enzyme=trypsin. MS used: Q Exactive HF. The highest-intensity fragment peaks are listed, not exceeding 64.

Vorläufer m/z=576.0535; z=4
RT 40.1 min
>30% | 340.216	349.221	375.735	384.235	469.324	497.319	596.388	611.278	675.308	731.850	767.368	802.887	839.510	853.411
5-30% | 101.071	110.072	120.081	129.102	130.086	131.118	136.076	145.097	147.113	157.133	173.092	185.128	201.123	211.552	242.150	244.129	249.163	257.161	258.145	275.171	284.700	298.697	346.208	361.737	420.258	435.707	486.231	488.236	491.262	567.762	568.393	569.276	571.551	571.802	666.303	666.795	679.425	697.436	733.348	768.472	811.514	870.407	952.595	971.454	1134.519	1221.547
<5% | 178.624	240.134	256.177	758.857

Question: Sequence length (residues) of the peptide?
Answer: 21 residues.

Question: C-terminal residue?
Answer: K, lysine.

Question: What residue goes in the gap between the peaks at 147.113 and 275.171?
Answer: Gap of 128.058 observed, consistent with residue mass 128.059 for glutamine (Q).

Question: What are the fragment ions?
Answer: 147.11 is y1; 275.17 is y2; 346.21 is y3; 733.35 is y7; 870.41 is y8; 435.71 is y8^2+; 971.45 is y9; 486.23 is y9^2+; 1134.52 is y10; 567.76 is y10^2+; 1221.55 is y11; 611.28 is y11^2+; 675.31 is y12^2+; 731.85 is y13^2+; 488.24 is y13^3+; 767.37 is y14^2+; 802.89 is y15^2+; 853.41 is y16^2+; 569.28 is y16^3+; 256.18 is b2; 384.24 is b3; 497.32 is b4; 249.16 is b4^2+; 596.39 is b5; 298.70 is b5^2+; 697.44 is b6; 349.22 is b6^2+; 768.47 is b7; 839.51 is b8; 420.26 is b8^2+; 952.60 is b9; 129.10 is y1-H2O; 130.09 is y1-NH3; 257.16 is y2-H2O; 258.15 is y2-NH3; 666.30 is y12-H2O^2+; 666.80 is y12-NH3^2+; 758.86 is y14-NH3^2+; 120.08 is b2-NH3^2+; 679.43 is b6-H2O; 340.22 is b6-H2O^2+; 375.74 is b7-H2O^2+; 469.32 is a4; 568.39 is a5; 811.51 is a8; 571.55 is p-H2O^4+; 571.80 is p-NH3^4+; 145.10 is int(TA-CO); 157.13 is int(AL-CO); 173.09 is int(TA); 185.13 is int(AL); 201.12 is int(VT); 242.15 is int(QI); 244.13 is int(TAA); 101.07 is Imm-Q; 110.07 is Imm-H; 136.08 is Imm-Y

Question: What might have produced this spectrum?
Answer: RVQIVTAALQSYTHGTNDAQK
Posterior probability: 99%

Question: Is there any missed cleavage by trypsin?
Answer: The peptide has 1, after R1.

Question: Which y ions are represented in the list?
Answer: y1, y2, y3, y7, y8, y9, y10, y11, y12, y13, y14, y15 and y16.

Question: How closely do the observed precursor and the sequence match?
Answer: The calculated value is m/z 576.0541, and the resulting error is -1.0 ppm.

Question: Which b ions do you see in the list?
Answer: b2, b3, b4, b5, b6, b7, b8 and b9.